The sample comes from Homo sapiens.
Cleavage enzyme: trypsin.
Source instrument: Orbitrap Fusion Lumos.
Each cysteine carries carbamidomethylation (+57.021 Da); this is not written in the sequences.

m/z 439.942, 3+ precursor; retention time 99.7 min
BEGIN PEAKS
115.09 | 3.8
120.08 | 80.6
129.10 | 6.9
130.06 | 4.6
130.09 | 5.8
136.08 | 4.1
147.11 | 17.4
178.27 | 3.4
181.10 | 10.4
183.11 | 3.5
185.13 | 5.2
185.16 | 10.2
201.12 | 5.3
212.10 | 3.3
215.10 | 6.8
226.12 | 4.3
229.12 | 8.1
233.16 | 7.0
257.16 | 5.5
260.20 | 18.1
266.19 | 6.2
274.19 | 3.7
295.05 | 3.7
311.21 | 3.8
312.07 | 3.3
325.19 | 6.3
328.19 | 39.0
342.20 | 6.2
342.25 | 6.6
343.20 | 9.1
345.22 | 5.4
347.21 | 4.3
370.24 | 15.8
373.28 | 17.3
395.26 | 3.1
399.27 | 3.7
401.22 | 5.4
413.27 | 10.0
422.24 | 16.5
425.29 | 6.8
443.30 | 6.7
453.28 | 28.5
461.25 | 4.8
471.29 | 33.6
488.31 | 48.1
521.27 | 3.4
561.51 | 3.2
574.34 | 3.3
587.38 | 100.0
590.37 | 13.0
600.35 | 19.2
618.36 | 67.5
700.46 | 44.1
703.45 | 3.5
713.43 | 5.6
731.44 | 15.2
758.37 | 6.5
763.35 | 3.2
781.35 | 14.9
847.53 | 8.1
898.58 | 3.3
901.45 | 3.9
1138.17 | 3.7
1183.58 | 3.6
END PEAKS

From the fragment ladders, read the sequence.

The precursor, m/z 439.942 with charge state 3+, has neutral mass 1316.804 Da.

With water plus a proton (19.018) as the starting point, the y ladder from the C-terminus reads:
y1 147.11: +128.09 = K
y2 260.20: +113.09 = L/I
y3 373.28: +113.08 = L/I
y4 488.31: +115.03 = D
y5 587.38: +99.07 = V
y6 700.46: +113.08 = L/I
y7 847.53: +147.07 = F
Step from the last y ion to MH+: 470.28 = an unread stretch

b series read N-terminus first; origin at a proton (1.007):
b? 257.16: +256.15 = a mass that would fit K + Q
b? 370.24: +113.08 = L/I
b? 471.29: +101.05 = T
b? 618.36: +147.07 = F
b? 731.44: +113.08 = L/I

These singly charged ions give only part of the sequence: <256.15>LTFLVDLLK. L = Leu or Ile.

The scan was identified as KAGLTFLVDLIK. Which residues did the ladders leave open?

Gap 256.15 -> KAG (256.154)
The whole peptide comes to 1316.807 Da, against 1316.804 measured.

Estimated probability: 99%
Identified fragments: 587.38 y5, 120.08 b3-H2O 2+, 618.36 b6, 488.31 y4, 700.46 y6, 328.19 LVD internal, 471.29 b5, 453.28 b5-H2O, 600.35 b6-H2O, 260.20 y2, 147.11 y1, 373.28 y3, 370.24 b4, 731.44 b7, 590.37 a6, 343.20 AGLT internal, 229.12 DL internal, 847.53 y7, 129.10 y1-H2O, 215.10 VD internal, 443.30 a5, 342.25 a4, 342.20 DLI internal, 130.09 y1-NH3, 713.43 b7-H2O, 257.16 b3, 201.12 DL-CO internal, 703.45 a7, 183.11 b2-NH3